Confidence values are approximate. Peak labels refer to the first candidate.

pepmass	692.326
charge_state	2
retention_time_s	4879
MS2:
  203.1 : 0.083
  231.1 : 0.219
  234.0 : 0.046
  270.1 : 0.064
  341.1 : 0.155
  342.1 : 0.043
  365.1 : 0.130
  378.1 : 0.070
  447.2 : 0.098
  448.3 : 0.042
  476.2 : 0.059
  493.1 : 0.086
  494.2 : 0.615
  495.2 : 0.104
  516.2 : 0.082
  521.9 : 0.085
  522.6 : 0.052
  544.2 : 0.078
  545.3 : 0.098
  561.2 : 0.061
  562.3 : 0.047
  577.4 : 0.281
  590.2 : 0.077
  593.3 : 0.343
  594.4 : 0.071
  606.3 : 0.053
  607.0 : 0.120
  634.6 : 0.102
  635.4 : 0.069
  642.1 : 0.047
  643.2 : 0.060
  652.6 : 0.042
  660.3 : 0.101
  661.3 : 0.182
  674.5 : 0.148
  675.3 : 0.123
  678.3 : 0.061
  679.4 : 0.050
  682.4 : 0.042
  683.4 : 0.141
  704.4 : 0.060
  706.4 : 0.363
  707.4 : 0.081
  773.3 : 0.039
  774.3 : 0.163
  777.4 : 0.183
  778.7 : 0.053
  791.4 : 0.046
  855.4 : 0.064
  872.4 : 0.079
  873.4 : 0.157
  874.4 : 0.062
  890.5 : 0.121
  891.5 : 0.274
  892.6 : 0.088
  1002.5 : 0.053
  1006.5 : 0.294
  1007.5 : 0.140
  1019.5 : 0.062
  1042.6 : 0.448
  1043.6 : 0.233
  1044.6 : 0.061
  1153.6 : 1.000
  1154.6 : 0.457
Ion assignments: a2 at 203.1; b2 at 231.1; y2 at 234.0; y3 at 365.1; b3 at 378.1; y4-H2O at 476.2; b4 at 493.1; y4 at 494.2; y4 iso1 at 495.2; y10++ at 577.4; b5-NH3 at 590.2; y5 at 593.3; y5 iso1 at 594.4; b6-H2O at 660.3; b6-NH3 at 661.3; b6 at 678.3; precursor-H2O++ at 683.4; y6 at 706.4; y6 iso1 at 707.4; b7-H2O at 773.3; b7-NH3 at 774.3; y7 at 777.4; b7 at 791.4; b8-H2O at 872.4; b8-NH3 or y8-H2O at 873.4; b8 at 890.5; y8 at 891.5; y8 iso1 at 892.6; b9-NH3 at 1002.5; y9 at 1006.5; y9 iso1 at 1007.5; b9 at 1019.5; y10 at 1153.6; y10 iso1 at 1154.6
Best hit: TEFDNALVEMSK (confidence 99%)
Modifications: none
Chemical formula: C59H94N14O22S
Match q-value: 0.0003
Protein match: Methionine--tRNA ligase (metG, A0A7V9Z9S7)
Position in protein: 381-392
Protein's organism: Thermaerobacillus caldiproteolyticus
Order not shown by the fragments: T1-E2, S11-K12

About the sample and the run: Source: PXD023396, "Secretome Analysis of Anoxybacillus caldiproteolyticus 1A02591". Biological source: Thermaerobacillus caldiproteolyticus. The peptides come from proteins digested with trypsin. Instrument: LTQ Orbitrap Elite, CID. Fragment tolerance: 0.5 m/z.